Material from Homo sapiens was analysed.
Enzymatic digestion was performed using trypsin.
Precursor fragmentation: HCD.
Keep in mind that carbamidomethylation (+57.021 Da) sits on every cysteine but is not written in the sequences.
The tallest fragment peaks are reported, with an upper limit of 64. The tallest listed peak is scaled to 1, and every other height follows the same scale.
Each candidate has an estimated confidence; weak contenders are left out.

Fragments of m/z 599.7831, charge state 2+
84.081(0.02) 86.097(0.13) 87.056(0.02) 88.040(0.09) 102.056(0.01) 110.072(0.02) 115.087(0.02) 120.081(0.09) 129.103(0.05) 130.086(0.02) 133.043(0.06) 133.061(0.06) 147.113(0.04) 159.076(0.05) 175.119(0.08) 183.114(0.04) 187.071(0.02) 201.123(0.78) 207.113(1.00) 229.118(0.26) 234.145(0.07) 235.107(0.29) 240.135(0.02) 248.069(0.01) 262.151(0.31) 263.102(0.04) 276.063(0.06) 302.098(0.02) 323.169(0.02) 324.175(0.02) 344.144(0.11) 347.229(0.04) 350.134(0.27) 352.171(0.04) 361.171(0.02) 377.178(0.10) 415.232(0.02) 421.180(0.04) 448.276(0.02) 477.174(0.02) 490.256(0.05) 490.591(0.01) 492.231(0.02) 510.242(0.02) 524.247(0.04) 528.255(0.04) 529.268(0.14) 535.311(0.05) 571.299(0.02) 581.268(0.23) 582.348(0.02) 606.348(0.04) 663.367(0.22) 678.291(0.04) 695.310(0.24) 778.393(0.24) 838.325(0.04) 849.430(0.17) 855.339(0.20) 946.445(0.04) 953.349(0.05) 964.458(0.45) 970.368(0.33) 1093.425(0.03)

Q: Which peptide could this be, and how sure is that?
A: SFDAN(+0.98)GASTLSK
Confidence: 0.99
Close rivals: none in contention

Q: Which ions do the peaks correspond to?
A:
84.081  imm(K-NH3)
86.097  imm(L/I)
88.040  imm(D)
120.081  imm(F)
129.103  y1-H2O
130.086  y1-NH3
147.113  y1
159.076  int AS
183.114  int LS-H2O
187.071  int DA
201.123  int LS
207.113  a2
234.145  y2
235.107  b2
263.102  int FD
302.098  int DAN(+0.98)
347.229  y3
350.134  b3
448.276  y4
535.311  y5
606.348  y6
663.367  y7
778.393  y8
849.430  y9
946.445  y10-H2O
964.458  y10

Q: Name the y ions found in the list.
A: y1, y2, y3, y4, y5, y6, y7, y8, y9 and y10.